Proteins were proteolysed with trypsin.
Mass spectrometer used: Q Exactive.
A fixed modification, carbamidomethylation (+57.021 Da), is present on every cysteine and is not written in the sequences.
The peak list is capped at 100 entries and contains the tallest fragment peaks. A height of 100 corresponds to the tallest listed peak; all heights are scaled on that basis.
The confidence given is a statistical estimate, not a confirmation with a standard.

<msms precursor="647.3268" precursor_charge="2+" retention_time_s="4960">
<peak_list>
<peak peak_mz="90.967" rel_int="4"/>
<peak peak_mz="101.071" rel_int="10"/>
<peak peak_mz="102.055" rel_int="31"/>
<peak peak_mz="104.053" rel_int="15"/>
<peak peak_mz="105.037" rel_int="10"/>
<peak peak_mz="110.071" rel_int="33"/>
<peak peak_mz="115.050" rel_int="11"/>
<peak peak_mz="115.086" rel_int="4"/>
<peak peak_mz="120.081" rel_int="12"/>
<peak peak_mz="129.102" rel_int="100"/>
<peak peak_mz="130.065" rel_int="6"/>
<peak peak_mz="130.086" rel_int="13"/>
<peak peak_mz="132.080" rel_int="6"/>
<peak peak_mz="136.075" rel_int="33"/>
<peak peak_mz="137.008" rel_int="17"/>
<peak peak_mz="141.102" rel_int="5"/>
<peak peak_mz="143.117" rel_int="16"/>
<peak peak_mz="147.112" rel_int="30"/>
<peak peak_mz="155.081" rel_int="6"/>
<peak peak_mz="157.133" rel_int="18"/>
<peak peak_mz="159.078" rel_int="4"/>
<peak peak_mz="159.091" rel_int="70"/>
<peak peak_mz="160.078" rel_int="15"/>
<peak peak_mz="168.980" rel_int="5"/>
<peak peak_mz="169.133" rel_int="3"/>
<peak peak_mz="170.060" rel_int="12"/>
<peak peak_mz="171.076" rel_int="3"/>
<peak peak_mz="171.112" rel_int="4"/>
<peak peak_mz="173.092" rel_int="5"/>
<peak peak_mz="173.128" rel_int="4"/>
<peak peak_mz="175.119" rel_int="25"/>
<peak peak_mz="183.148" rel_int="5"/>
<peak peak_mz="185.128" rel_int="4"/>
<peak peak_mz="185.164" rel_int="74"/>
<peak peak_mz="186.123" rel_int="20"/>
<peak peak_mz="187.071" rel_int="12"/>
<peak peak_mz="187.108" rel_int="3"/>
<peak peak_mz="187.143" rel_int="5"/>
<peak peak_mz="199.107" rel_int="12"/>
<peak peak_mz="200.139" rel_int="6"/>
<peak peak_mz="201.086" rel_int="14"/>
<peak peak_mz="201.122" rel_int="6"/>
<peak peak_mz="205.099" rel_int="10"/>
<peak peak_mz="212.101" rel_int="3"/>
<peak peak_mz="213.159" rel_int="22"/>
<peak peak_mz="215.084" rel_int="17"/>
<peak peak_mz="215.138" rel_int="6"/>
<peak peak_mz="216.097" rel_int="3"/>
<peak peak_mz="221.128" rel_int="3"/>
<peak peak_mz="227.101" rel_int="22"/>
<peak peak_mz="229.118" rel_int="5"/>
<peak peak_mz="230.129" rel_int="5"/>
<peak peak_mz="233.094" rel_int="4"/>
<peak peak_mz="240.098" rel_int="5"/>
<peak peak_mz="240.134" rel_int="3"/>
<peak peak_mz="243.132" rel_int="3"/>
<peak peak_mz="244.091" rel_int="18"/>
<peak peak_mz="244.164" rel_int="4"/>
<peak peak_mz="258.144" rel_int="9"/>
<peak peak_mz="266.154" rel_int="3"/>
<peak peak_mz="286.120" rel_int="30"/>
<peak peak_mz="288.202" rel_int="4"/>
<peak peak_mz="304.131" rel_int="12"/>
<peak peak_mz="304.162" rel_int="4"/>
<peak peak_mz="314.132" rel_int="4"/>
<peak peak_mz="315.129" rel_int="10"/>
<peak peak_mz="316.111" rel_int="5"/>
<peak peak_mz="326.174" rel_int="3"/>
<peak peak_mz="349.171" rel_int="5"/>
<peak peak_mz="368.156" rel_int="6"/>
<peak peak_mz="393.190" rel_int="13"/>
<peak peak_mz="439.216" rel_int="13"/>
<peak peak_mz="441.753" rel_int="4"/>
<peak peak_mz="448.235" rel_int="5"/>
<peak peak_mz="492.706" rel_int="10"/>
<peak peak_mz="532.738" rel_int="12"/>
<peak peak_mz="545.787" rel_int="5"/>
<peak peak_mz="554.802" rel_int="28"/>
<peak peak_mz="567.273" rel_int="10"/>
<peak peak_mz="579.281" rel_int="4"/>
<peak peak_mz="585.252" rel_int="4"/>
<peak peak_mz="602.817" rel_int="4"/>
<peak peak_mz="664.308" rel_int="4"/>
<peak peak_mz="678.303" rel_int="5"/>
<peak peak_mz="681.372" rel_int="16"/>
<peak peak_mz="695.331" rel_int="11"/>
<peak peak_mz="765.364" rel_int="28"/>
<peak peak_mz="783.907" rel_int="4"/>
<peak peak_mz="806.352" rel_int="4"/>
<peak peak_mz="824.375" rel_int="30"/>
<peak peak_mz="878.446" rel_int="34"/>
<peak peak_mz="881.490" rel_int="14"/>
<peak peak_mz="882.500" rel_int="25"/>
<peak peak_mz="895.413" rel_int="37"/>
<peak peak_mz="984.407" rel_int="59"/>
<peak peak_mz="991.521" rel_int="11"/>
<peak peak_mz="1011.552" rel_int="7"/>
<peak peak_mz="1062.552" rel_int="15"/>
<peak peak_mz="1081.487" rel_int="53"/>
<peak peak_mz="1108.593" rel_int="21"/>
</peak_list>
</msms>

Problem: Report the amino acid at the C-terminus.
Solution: The residue is lysine (K).

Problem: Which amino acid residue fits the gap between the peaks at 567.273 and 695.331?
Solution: Spacing 128.058 -> glutamine (Q), residue mass 128.059.

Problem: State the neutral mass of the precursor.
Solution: Using (m/z − 1.00728) × 2, the mass is 1292.639 Da.

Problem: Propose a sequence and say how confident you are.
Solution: VIWAEQQYEK
Estimated confidence: confident, 99%

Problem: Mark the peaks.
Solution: 147.112 -> y1 +K; 439.216 -> y3 +YE; 567.273 -> y4 +Q; 695.331 -> y5 +Q; 824.375 -> y6 +E; 895.413 -> y7 +A; 1081.487 -> y8 +W; 213.159 -> b2 +VI; 129.102 -> y1-H2O; 130.086 -> y1-NH3; 258.144 -> y2-H2O; 678.303 -> y5-NH3; 532.738 -> y8-NH3²⁺; 185.164 -> a2; 101.071 -> imm. Q; 102.055 -> imm. E; 136.075 -> imm. Y; 159.091 -> imm. W
Another precursor seems to contribute: MTAILTTDVSDK/2 at m/z 647.83, with 233.094 -> b2; 304.131 -> b3; 349.171 -> y3; 448.235 -> y4; 664.308 -> y6; 878.446 -> y8; 991.521 -> y9